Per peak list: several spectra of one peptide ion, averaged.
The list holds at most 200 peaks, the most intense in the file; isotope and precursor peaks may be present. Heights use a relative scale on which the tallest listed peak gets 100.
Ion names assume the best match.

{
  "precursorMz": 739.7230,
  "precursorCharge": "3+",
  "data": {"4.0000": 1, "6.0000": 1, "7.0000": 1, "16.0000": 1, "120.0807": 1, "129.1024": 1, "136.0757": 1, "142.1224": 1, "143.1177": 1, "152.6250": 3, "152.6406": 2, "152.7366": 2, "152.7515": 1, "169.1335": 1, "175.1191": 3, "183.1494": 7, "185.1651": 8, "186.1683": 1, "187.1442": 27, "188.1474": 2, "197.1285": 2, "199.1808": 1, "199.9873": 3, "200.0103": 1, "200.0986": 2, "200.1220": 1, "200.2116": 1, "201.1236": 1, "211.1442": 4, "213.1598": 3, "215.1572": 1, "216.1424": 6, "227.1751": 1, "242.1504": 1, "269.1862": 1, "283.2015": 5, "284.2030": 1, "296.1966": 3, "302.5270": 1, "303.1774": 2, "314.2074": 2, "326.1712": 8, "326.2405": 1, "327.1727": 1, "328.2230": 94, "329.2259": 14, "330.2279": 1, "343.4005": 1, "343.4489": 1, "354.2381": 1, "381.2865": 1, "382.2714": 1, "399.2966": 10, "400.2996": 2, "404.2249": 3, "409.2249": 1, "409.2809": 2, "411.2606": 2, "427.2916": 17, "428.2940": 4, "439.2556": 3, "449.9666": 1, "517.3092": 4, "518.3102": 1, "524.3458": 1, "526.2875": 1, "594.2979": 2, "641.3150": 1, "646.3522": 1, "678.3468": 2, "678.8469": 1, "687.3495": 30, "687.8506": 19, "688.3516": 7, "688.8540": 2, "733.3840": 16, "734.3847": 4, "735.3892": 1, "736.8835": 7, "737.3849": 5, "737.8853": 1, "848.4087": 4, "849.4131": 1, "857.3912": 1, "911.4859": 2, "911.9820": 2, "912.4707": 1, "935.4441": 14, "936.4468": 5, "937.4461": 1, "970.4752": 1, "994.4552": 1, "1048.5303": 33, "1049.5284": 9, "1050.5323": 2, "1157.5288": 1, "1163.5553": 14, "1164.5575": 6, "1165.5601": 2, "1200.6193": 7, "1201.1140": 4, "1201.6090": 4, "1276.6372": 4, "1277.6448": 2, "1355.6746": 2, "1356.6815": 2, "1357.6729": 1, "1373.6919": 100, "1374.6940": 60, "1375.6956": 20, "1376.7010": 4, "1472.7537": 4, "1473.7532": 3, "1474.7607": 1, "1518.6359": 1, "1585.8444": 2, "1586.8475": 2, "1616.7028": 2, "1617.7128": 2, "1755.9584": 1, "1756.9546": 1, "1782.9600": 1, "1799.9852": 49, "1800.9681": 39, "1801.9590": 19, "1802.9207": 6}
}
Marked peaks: y1 +R at 175.1191; y2 +Q at 303.1774; y3 +T at 404.2249; y4 +L at 517.3092; y5 +E at 646.3522; y6 +S at 733.3840; y7 +D at 848.4087; y8 +S at 935.4441; y9 +I at 1048.5303; y10 +D at 1163.5553; y11 +I at 1276.6372; y12 +P at 1373.6919; y12++ at 687.3495; y13 +V at 1472.7537; y13++ at 736.8835; y14 +L at 1585.8444; y16 +TI at 1799.9852; y12-H2O at 1355.6746; y12-H2O++ at 678.3468; y16-NH3 at 1782.9600; internal-VP-CO at 169.1335; internal-PI-CO at 183.1494; internal-LV-CO at 185.1651; internal-VP at 197.1285; internal-IL-CO at 199.1808; internal-IS at 201.1236; internal-PI at 211.1442; internal-LV at 213.1598; internal-IL at 227.1751; internal-PID at 326.1712; internal-ILV at 326.2405; internal-TIL at 328.2230; internal-TILV at 427.2916; internal-PIDI at 439.2556; internal-PIDIS at 526.2875; internal-PIDISD at 641.3150; internal-LV-CO M+1 at 186.1683; internal-PID M+1 at 327.1727; internal-TIL M+1 at 329.2259; internal-TIL M+2 at 330.2279; internal-TILV M+1 at 428.2940; y4 M+1 at 518.3102; y12-H2O++ M+1 at 678.8469; y12++ M+1 at 687.8506; y12++ M+2 at 688.3516; y12++ M+3 at 688.8540; y6 M+1 at 734.3847; y6 M+2 at 735.3892; y13++ M+1 at 737.3849; y13++ M+2 at 737.8853; y7 M+1 at 849.4131; y8 M+1 at 936.4468; y8 M+2 at 937.4461; y9 M+1 at 1049.5284; y9 M+2 at 1050.5323; y10 M+1 at 1164.5575; y10 M+2 at 1165.5601; y11 M+1 at 1277.6448; y12-H2O M+1 at 1356.6815; y12-H2O M+2 at 1357.6729; y12 M+1 at 1374.6940; y12 M+2 at 1375.6956; y12 M+3 at 1376.7010; y13 M+1 at 1473.7532; y13 M+2 at 1474.7607; y14 M+1 at 1586.8475; y16 M+1 at 1800.9681; y16 M+2 at 1801.9590
Proposed sequence: M[+15.9949]NRTILVPIDISDSELTQR [0.99]
Modifications: oxidation on M1
Formula: C93H161N27O33S
Theoretical neutral mass: 2216.1471 Da
Explained intensity: 84%
Bonds covered: 15 of 18
From protein: Universal stress protein F (uspF, P37903)
Organism: Escherichia coli
Order taken from the database: M1-R3, T4-I5

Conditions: Derived from Escherichia coli. Fragmentation type: HCD.